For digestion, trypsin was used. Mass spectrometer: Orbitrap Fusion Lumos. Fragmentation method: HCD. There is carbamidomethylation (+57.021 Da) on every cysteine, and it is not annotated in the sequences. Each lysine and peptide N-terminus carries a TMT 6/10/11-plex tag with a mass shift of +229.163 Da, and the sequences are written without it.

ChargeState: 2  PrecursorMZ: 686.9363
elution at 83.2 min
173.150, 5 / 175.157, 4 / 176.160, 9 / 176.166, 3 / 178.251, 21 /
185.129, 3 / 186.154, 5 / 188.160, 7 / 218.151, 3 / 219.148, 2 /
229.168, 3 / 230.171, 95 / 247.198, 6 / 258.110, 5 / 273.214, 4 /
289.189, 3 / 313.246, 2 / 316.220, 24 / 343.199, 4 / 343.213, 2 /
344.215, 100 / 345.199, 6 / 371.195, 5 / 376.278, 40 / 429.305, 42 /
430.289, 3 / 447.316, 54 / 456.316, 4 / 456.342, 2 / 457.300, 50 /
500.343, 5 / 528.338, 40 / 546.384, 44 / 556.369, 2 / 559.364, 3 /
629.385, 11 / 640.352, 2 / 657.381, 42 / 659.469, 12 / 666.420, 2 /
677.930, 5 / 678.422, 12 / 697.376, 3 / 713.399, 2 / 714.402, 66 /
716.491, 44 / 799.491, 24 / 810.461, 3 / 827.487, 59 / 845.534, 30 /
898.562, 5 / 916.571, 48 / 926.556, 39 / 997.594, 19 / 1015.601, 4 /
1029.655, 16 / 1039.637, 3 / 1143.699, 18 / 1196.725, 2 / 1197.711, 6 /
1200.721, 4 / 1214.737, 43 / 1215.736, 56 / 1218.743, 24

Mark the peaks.
376.278: y1+, 447.316: y2+, 546.384: y3+, 659.469: y4+, 716.491: y5+, 845.534: y6+, 916.571: y7+, 1029.655: y8+, 344.215: b1+, 457.300: b2+, 528.338: b3+, 657.381: b4+, 714.402: b5+, 827.487: b6+, 926.556: b7+, 997.594: b8+, 430.289: y2-NH3+, 898.562: y7-H2O+, 640.352: b4-NH3+, 697.376: b5-NH3+, 810.461: b6-NH3+, 316.220: a1+, 429.305: a2+, 500.343: a3+, 629.385: a4+, 799.491: a6+, 677.930: precursor-H2O++, 678.422: precursor-NH3++, 185.129: int. IA, 258.110: int. AEG, 371.195: int. IAEG, 230.171: cleaved tag

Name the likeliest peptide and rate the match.
#1 NIAEGIVAK 0.99

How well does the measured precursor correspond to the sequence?
Compared with the calculated m/z (686.9318), the error amounts to +6.5 ppm.

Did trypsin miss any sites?
None present.